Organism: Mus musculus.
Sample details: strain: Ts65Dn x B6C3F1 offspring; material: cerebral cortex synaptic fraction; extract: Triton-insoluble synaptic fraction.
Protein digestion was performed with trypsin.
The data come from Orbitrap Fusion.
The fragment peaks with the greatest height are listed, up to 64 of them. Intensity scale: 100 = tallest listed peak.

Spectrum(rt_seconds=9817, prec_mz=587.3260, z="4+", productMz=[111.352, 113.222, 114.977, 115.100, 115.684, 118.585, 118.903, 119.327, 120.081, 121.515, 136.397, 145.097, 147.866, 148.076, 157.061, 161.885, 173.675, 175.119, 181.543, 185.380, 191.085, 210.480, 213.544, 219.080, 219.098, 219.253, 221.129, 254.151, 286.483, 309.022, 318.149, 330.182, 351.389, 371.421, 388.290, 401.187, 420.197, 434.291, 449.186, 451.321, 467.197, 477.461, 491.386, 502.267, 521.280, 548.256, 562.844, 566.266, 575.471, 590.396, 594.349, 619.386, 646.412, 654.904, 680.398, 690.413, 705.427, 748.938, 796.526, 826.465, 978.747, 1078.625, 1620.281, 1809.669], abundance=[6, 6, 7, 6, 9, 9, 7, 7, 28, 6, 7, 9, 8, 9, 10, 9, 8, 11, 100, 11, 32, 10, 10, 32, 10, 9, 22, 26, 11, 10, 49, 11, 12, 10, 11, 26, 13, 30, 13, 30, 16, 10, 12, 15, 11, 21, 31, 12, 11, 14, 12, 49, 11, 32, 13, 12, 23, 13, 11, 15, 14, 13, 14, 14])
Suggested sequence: M[+15.9949]AVTFIGNSTAIQELFK[+304.2071]R (confidence 99%)
Molecular formula: C99[13C]7H173N25[15N]2O30S; Monoisotopic mass: 2345.2738 Da; Backbone bonds with an ion: 10 of 17; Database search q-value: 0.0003; Protein match: Tubulin beta-5 chain (Tubb5, P99024); Location: 363-380; Order taken from the database: M1-A2, T4-F5, I6-N8, Q13-E14, L15-K17
Annotated peaks:
120.081	Imm-F
175.119	y1
191.085	a2
219.080	b2
254.151	b3-CH4SO
318.149	b3
401.187	b4-H2O
434.291	y4++
502.267	b5-CH4SO
548.256	b5-H2O
562.844	y6++
566.266	b5
590.396	y2-NH3
594.349	y13+++
619.386	y7++
654.904	y8++
705.427	y9++
748.938	y10++